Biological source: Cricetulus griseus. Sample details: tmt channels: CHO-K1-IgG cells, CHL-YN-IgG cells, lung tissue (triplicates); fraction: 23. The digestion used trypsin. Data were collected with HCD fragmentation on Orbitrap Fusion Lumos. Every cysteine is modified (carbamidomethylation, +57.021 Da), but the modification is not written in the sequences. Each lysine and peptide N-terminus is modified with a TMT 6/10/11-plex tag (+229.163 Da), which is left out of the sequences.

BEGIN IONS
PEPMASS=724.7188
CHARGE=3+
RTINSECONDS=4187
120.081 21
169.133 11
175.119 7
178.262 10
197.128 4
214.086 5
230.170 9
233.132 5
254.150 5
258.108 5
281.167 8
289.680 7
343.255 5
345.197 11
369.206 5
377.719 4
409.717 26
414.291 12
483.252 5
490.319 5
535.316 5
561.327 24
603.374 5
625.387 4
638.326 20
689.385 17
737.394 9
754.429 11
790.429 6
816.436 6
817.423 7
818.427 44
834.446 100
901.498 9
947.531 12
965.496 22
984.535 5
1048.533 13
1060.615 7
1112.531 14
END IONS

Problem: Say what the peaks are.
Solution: imm(F) 120.081; int. PV-28 169.133; y1 175.119; int. PV 197.128; cleaved tag 230.170; int. PVG 254.150; int. QE 258.108; b1 343.255; b2 414.291; b3 561.327; b4-64 625.387; y6 638.326; b4 689.385; y7 737.394; b5-64 754.429; a5 790.429; y8-18 816.436; y8-17 817.423; b5 818.427; y8 834.446; b6-64 901.498; y9 947.531; b6 965.496; b7-64 1048.533; y10 1060.615; b7 1112.531

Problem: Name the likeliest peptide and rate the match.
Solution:
- LAM(+15.99)QEFM(+15.99)ILPVGASTFR	99%